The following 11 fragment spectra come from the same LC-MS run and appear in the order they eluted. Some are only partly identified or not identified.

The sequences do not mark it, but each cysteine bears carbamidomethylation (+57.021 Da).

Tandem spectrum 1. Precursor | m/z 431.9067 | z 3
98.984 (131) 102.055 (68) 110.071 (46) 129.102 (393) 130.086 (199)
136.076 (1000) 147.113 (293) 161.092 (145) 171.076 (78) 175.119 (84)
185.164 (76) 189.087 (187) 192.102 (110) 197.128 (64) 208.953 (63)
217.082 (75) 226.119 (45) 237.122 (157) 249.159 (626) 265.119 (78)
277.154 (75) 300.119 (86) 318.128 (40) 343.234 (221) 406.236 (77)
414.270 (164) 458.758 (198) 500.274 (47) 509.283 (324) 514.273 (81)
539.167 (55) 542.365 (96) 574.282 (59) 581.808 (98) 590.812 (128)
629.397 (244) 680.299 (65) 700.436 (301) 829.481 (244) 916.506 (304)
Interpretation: LYTSEASKAPVK
Estimated confidence: 99%
Other possibilities: none in contention
Ions assigned:
mz,ion
147.11,y_1 +K
343.23,y_3 +PV
414.27,y_4 +A
542.37,y_5 +K
629.40,y_6 +S
700.44,y_7 +A
829.48,y_8 +E
916.51,y_9 +S
458.76,y_9^2
509.28,y_10^2 +T
590.81,y_11^2 +Y
277.15,b_2 +LY
129.10,y_1-18
130.09,y_1-17
406.24,y_8-18^2
500.27,y_10-18^2
581.81,y_11-18^2
249.16,a_2
161.09,internal-TS-28
171.08,internal-TS-18
189.09,internal-TS
197.13,internal-PV
217.08,internal-SE
237.12,internal-YT-28
265.12,internal-YT
300.12,internal-TSE-18
318.13,internal-TSE
102.06,imm E
136.08,imm Y

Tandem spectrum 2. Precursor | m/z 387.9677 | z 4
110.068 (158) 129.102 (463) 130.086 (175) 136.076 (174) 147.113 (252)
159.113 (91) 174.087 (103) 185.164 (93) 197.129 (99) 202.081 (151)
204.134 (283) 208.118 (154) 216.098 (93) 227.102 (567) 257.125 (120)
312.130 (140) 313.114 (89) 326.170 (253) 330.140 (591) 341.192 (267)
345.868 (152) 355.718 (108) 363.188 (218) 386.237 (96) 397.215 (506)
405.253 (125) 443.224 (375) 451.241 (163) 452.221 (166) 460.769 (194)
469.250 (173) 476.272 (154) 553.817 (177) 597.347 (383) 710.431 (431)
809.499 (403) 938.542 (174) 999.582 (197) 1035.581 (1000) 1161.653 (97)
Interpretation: NSQIAPEVLKQHGK
Estimated confidence: 99%
Other possibilities: none in contention
Ions assigned:
mz,ion
147.11,y_1 +K
204.13,y_2 +G
341.19,y_3 +H
469.25,y_4 +Q
597.35,y_5 +K
710.43,y_6 +L
355.72,y_6^2
809.50,y_7 +V
405.25,y_7^2
938.54,y_8 +E
345.87,y_9^3 +P
553.82,y_10^2 +A
202.08,b_2 +NS
330.14,b_3 +Q
443.22,b_4 +I
129.10,y_1-18
130.09,y_1-17
451.24,y_4-18
452.22,y_4-17
460.77,y_8-18^2
312.13,b_3-18
313.11,b_3-17
174.09,a_2
216.10,internal-SQ
227.10,internal-PE
326.17,internal-PEV

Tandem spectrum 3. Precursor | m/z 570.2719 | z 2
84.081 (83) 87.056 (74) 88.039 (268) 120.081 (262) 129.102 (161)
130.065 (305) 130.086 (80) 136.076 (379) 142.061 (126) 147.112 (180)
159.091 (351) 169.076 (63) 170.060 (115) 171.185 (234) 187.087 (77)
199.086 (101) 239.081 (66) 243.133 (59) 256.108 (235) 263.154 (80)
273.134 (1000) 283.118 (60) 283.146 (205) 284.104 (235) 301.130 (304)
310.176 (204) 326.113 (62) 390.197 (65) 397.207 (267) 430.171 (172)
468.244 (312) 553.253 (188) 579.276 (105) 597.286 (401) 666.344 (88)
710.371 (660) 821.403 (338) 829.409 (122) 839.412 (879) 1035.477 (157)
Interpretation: NWEIEASYK
Estimated confidence: 99%
Other possibilities: none in contention
Ions assigned:
mz,ion
147.11,y_1 +K
310.18,y_2 +Y
397.21,y_3 +S
468.24,y_4 +A
597.29,y_5 +E
710.37,y_6 +I
839.41,y_7 +E
301.13,b_2 +NW
430.17,b_3 +E
129.10,y_1-18
130.09,y_1-17
579.28,y_5-18
821.40,y_7-18
283.12,b_2-18
284.10,b_2-17
87.06,a_1
273.13,a_2
243.13,internal-EI
84.08,imm K-17
136.08,imm Y
159.09,imm W

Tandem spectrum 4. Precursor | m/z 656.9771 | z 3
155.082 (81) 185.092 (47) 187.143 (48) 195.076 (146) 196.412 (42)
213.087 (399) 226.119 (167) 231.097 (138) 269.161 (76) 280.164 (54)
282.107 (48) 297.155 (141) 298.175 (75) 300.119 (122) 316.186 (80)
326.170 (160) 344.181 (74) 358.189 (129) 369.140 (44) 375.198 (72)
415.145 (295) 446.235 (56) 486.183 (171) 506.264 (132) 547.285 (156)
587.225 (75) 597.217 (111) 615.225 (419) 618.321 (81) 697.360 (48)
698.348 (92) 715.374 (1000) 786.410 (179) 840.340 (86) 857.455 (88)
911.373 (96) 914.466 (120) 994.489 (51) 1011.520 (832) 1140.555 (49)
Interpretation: (ac)-STLPSDDAEPGAAPATANNK
Estimated confidence: 99%
Other possibilities: none in contention
Ions assigned:
mz,ion
375.20,y_3 +NNK
446.24,y_4 +A
547.29,y_5 +T
618.32,y_6 +A
715.37,y_7 +P
358.19,y_7^2
786.41,y_8 +A
857.46,y_9 +A
914.47,y_10 +G
1011.52,y_11 +P
506.26,y_11^2
1140.56,y_12 +E
231.10,b_2 +(ac)-ST
344.18,b_3 +L
697.36,y_7-18
698.35,y_7-17
994.49,y_11-17
213.09,b_2-18
326.17,b_3-18
316.19,a_3
155.08,internal-PG
185.09,internal-PS
226.12,internal-PGA
280.16,internal-LPS-18
282.11,internal-PSD-18
297.16,internal-PGAA
298.18,internal-LPS
300.12,internal-PSD
415.15,internal-PSDD
486.18,internal-PSDDA
615.23,internal-PSDDAE

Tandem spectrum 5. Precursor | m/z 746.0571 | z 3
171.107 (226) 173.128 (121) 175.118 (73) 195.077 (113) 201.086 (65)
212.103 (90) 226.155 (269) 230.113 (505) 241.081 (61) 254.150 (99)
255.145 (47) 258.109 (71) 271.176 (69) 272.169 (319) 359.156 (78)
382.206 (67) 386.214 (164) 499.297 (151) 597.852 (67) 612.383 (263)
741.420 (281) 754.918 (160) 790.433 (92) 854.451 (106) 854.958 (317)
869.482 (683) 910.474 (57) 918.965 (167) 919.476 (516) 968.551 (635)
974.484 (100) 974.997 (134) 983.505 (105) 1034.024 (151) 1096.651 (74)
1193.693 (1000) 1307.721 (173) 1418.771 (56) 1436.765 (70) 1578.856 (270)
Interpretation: GITQEEAAENPKVQEIINPR
Estimated confidence: 99%
Other possibilities: none in contention
Ions assigned:
mz,ion
175.12,y_1 +R
272.17,y_2 +P
386.21,y_3 +N
499.30,y_4 +I
612.38,y_5 +I
741.42,y_6 +E
869.48,y_7 +Q
968.55,y_8 +V
1096.65,y_9 +K
1193.69,y_10 +P
1307.72,y_11 +N
1436.77,y_12 +E
1578.86,y_14 +AA
854.45,y_15^2 +E
918.97,y_16^2 +E
255.15,y_2-17
1418.77,y_12-18
254.15,b_3-18
382.21,b_4-18
974.48,b_18-17^2
201.09,internal-EA
212.10,internal-NP
226.16,internal-PK
230.11,internal-TQ
258.11,internal-QE
359.16,internal-TQE

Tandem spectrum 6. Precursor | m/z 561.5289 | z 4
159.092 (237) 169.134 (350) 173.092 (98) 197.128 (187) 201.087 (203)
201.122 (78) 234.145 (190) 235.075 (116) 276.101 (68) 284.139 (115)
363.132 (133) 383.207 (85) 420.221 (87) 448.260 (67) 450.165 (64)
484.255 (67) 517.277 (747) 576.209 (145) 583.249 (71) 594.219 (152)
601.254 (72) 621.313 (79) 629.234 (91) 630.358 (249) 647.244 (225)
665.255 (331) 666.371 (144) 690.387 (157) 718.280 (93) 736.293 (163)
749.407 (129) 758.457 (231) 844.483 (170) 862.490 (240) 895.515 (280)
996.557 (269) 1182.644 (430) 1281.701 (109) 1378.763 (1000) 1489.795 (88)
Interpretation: SM(ox)QSSGAAEPVWTHKLPWSK
Estimated confidence: 99%
Other possibilities: none in contention
Ions assigned:
mz,ion
234.15,y_2 +SK
420.22,y_3 +W
517.28,y_4 +P
630.36,y_5 +L
758.46,y_6 +K
895.52,y_7 +H
448.26,y_7^2
996.56,y_8 +T
1182.64,y_9 +W
1281.70,y_10 +V
1378.76,y_11 +P
235.08,b_2 +SM(ox)
363.13,b_3 +Q
450.17,b_4 +S
594.22,b_6 +SG
665.26,b_7 +A
736.29,b_8 +A
1489.80,y_12-18
576.21,b_6-18
601.25,b_7-64
647.24,b_7-18
718.28,b_8-18
169.13,internal-PV-28
173.09,internal-AE-28
197.13,internal-PV
201.09,internal-AE
276.10,internal-M(ox)Q
284.14,internal-PW
383.21,internal-PVW
484.26,internal-PVWT
621.31,internal-PVWTH
749.41,internal-PVWTHK
159.09,imm W

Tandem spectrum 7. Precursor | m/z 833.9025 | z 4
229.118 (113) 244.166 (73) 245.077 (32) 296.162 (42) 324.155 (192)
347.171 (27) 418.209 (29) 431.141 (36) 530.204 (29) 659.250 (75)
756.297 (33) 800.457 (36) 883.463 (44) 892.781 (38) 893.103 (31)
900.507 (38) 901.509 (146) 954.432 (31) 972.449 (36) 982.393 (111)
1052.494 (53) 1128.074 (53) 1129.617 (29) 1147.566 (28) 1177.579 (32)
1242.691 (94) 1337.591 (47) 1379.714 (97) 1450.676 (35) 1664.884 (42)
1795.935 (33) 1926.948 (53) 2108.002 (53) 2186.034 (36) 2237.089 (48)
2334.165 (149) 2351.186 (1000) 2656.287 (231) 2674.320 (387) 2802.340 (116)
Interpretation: VEADDEPPEPPTEMMATLHNNITSINNKPK
Estimated confidence: 90%
Other possibilities: none in contention
Ions assigned:
mz,ion
244.17,y_2 +PK
800.46,y_7
901.51,y_8 +T
1242.69,y_11 +NNI
1379.71,y_12 +H
1664.88,y_15 +ATL
1795.94,y_16 +M
1926.95,y_17 +M
2351.19,y_21
2674.32,y_24 +PPE
229.12,b_2 +VE
530.20,b_5 +ADD
659.25,b_6 +E
756.30,b_7 +P
982.39,b_9 +PE
2237.09,y_20-17
2334.17,y_21-17
2656.29,y_24-18
1450.68,y_26-18^2
245.08,internal-DE
324.16,internal-EPP
431.14,internal-EADD

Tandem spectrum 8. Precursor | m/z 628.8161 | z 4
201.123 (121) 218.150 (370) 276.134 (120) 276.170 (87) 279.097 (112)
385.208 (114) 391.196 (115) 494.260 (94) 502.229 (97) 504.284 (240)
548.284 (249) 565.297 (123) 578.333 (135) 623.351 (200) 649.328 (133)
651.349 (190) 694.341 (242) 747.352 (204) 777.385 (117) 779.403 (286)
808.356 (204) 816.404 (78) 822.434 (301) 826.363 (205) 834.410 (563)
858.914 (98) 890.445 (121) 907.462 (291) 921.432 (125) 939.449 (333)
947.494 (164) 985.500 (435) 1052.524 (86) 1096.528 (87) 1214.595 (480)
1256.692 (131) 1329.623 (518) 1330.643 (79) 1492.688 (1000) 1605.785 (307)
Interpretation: FKDIFQQIYDTQYKEAFEAK
Estimated confidence: 99%
Other possibilities: none in contention
Ions assigned:
mz,ion
218.15,y_2 +AK
494.26,y_4 +FE
565.30,y_5 +A
694.34,y_6 +E
822.43,y_7 +K
985.50,y_8 +Y
1214.60,y_10 +TQ
1329.62,y_11 +D
1492.69,y_12 +Y
1605.79,y_13 +I
276.17,b_2 +FK
391.20,b_3 +D
504.28,b_4 +I
651.35,b_5 +F
779.40,b_6 +Q
907.46,b_7 +Q
201.12,y_2-17
1096.53,y_9-17
548.28,y_9-18^2
858.91,y_14-17^2
1052.52,y_17-18^2
890.45,b_7-17
623.35,a_5
276.13,internal-FQ
279.10,internal-YD
Probable second peptide in the scan: HGPWFGGSLLGQTPEFR, 3+, precursor 629.32. Ions: y_5 649.33, y_6 777.39, b_8 826.36, y_7 834.41, b_9 939.45, y_8 947.49

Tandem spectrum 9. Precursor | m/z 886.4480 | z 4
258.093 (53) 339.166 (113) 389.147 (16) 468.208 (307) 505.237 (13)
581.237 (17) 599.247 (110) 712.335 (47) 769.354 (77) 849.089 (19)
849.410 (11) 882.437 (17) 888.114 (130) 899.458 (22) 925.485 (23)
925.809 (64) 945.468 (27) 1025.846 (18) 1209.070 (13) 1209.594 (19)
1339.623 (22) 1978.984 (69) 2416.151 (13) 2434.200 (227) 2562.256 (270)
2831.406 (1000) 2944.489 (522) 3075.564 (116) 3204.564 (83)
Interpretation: (pyro)-QVQEMLGLVQPAMRPGMPMQQPGRPFPAGPASR
Estimated confidence: 90%
Other possibilities: none in contention
Ions assigned:
mz,ion
899.46,y_9
1978.98,y_19
2434.20,y_23
2562.26,y_24 +Q
925.49,y_26^3 +LV
2831.41,y_27 +G
2944.49,y_28 +L
3075.56,y_29 +M
1025.85,y_29^3
3204.56,y_30 +E
339.17,b_3 +(pyro)-QVQ
468.21,b_4 +E
599.25,b_5 +M
712.34,b_6 +L
769.35,b_7 +G
882.44,b_8 +L
2416.15,y_23-18
1209.07,y_23-17^2
581.24,b_5-18
389.15,internal-QEM

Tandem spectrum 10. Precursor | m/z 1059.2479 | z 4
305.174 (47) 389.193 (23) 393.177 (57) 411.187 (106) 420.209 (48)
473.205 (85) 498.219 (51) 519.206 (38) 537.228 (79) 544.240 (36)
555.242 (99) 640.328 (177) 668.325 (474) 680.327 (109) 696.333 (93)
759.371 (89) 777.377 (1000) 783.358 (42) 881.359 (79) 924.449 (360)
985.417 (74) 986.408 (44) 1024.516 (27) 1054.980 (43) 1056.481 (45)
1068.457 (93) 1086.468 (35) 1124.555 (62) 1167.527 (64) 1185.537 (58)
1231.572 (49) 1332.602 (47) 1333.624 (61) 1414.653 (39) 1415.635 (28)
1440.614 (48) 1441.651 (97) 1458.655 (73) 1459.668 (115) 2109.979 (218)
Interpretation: YLLTSPFCNSFQPPSESGIPPASNSAASSDTVFPPYDASK
Estimated confidence: 60%
Other possibilities: something unlisted 40%
Ions assigned:
mz,ion
420.21,y_4
680.33,y_6 +PY
777.38,y_7 +P
389.19,y_7^2
924.45,y_8 +F
1124.56,y_10 +TV
1054.98,y_21^2
1458.66,b_12
759.37,y_7-18
1441.65,b_12-17
411.19,internal-PPSE
473.21,internal-PPYD
498.22,internal-PPSES
544.24,internal-PPYDA
555.24,internal-PPSESG
1459.67,b_12 13C

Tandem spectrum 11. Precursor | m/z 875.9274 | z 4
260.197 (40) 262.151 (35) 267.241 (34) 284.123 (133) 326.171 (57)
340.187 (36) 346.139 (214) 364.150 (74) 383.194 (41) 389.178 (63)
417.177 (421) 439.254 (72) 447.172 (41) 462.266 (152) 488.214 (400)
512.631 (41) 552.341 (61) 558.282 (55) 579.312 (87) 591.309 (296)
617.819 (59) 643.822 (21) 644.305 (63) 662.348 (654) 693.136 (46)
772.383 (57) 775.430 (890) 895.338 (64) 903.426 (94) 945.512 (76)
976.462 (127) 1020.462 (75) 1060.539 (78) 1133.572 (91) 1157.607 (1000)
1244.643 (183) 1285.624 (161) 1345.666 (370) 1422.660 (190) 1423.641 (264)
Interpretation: IPEVLTSYTETCVAETFDVTSPDAVLAETVSR
Estimated confidence: 90%
Other possibilities: none in contention
Ions assigned:
mz,ion
262.15,y_2 +SR
462.27,y_4 +TV
591.31,y_5 +E
662.35,y_6 +A
775.43,y_7 +L
1157.61,y_11
579.31,y_11^2
1244.64,y_12 +S
340.19,b_3 +IPE
439.25,b_4 +V
552.34,b_5 +L
1133.57,b_10
284.12,internal-PDA
326.17,internal-PEV
346.14,internal-TFD-18
364.15,internal-TFD
383.19,internal-PDAV

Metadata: The sample originates from Sordaria macrospora. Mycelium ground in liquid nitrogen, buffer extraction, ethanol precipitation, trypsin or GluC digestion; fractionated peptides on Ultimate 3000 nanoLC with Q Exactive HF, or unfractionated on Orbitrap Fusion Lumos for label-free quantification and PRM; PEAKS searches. Experimental condition: strain: R19027 (wild type); genotype: wild type; genome: PRJNA391581; material: mycelium; time: 7 days; medium: BMM liquid medium; method: trypsin digestion, pH 8. Enzymatic digestion was performed using trypsin.